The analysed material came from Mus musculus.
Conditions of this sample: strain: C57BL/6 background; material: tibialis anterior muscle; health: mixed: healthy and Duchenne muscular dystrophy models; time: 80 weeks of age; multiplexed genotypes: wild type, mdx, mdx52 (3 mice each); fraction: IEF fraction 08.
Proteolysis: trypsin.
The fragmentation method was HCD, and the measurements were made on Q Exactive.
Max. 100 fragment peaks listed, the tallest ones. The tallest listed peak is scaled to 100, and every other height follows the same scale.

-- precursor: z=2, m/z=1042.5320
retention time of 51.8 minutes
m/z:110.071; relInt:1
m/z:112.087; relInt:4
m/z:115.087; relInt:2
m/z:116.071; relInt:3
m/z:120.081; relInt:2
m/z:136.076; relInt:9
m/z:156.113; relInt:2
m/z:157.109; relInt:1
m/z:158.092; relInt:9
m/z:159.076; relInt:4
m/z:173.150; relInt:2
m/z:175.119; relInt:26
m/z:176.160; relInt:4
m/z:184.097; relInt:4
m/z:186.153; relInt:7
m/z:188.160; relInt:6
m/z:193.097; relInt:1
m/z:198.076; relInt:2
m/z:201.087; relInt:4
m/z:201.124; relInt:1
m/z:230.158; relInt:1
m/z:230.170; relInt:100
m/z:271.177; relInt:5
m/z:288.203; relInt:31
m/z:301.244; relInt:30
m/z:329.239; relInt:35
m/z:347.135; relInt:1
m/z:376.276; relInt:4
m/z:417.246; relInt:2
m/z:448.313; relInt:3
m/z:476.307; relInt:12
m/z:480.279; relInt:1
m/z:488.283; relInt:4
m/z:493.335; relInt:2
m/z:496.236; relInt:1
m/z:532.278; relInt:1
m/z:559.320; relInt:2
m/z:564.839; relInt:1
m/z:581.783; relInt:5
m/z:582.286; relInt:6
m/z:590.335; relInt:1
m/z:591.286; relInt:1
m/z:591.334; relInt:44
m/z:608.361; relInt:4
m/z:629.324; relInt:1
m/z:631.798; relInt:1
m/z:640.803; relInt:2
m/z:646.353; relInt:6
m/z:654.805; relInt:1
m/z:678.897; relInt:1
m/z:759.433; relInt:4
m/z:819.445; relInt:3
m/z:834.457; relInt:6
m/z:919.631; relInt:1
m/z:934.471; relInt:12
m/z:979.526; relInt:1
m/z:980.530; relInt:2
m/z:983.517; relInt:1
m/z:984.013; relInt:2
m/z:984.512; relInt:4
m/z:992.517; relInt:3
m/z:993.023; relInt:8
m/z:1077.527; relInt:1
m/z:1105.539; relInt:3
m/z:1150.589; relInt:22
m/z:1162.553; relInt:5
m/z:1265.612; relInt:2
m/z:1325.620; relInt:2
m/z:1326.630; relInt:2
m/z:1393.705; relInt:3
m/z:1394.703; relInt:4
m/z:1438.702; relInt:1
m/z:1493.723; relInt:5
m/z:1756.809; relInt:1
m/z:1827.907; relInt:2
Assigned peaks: cleaved tag at 230.170 | b3 at 591.334 | b1 at 329.239 | y2 at 288.203 | a1 at 301.244 | y1 at 175.119 | y11 at 1150.589 | b5 at 934.471 | b2 at 476.307 | y1-NH3 at 158.092 | imm(Y) at 136.076 | b8++ iso1 at 582.286 | y6 at 646.353 | y13 at 1493.723 | b8++ at 581.783 | b8 at 1162.553 | y2-NH3 at 271.177 | y7 at 759.433 | imm(R-NH3) at 112.087 | int(AE) at 201.087 | y4 at 488.283 | int(SA) at 159.076 | b7 at 1105.539 | b4 at 819.445 | a2 at 448.313 | y5 at 559.320 | y3 at 417.246 | y12 at 1265.612 | b9 iso1 at 1326.630 | b9 at 1325.620 | imm(F) at 120.081 | b10 at 1438.702 | y9 at 979.526 | y1-H2O at 157.109 | b9-NH3++ at 654.805 | y6-NH3 at 629.324 | int(IS) at 201.124
What it could be:
  [TMT6plex]-VFDK[Succinyl]DGNGYISAAELR (fairly high, 90%)
Modifications: a TMT 6/10/11-plex tag on the N-terminus and succinylation on K4
Monoisotopic mass: 2083.0425 Da
Mass error: +3.3 ppm
Bonds covered: 14 of 15
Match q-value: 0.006
Neutral mass: 2083.049 Da
Residues the ladder does not order: G6-N7